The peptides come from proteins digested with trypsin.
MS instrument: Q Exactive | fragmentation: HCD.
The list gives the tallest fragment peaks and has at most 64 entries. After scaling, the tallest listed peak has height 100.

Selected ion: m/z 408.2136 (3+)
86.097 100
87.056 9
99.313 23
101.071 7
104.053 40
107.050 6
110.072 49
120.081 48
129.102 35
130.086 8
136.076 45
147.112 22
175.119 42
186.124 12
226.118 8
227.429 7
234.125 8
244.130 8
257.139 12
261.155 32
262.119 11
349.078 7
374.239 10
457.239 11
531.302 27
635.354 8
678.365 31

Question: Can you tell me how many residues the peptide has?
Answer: 10 residues long.

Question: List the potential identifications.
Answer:
1. DKNVMNFINK	confident, 99%

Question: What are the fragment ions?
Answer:
mz,ion
147.112,y1
261.155,y2
374.239,y3
635.354,y5
244.130,b2
457.239,b4
129.102,y1-18
130.086,y1-17
226.118,b2-18
234.125,NF-28 internal
262.119,NF internal
86.097,imm. L/I
87.056,imm. N
104.053,imm. M
120.081,imm. F